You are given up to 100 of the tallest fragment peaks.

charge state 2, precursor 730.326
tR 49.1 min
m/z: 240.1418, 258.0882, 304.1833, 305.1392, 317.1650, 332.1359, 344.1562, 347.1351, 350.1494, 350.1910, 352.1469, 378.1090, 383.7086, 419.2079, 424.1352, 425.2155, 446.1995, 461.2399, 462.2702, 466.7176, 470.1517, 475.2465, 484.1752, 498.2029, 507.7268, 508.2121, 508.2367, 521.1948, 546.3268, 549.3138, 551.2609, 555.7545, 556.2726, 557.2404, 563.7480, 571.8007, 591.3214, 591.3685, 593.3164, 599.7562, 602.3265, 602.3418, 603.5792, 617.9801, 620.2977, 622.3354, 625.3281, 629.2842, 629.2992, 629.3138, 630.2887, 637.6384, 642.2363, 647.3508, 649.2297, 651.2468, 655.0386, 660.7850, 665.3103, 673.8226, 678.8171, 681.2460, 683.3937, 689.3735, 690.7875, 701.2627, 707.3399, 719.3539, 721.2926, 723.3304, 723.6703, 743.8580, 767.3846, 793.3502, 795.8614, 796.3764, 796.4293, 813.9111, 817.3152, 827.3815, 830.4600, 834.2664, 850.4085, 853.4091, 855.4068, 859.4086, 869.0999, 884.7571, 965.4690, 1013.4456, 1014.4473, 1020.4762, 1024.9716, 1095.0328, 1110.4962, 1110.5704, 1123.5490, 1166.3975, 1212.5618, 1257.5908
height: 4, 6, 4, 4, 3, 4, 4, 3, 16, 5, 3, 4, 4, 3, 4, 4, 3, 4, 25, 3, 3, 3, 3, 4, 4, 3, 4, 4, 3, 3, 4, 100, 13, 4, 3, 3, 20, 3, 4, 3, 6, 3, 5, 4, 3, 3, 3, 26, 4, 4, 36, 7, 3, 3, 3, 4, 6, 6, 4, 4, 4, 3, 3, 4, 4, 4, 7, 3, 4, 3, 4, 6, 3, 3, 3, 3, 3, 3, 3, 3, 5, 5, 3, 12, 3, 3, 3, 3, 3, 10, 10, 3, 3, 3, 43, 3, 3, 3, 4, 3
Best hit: MAFPC(+57.02)FDEPAFK (prob. 99%)
Molecular formula: C68H94N14O18S2
Theoretical neutral mass: 1458.6312 Da
Matched intensity: 41%
Cleavages seen: 6 of 11
Measured neutral mass: 1458.637 Da
Residues the ladder does not order: M1-A2, F6-D7, P9-K12
Annotated peaks: 462.2702 (y4) | 591.3214 (y5) | 853.4091 (y7) | 1013.4456 (y8) | 1110.4962 (y9) | 555.7545 (y9^2+) | 629.2842 (y10^2+) | 350.1494 (b3) | 649.2297 (PC(+57.02)FDE internal) | 1014.4473 (y8 isotope)

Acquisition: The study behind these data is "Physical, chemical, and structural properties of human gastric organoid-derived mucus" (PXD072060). Organisms in this study: Homo sapiens and Sus scrofa domesticus. Proteolysis: trypsin. MS/MS acquired on Bruker Daltonics timsTOF series.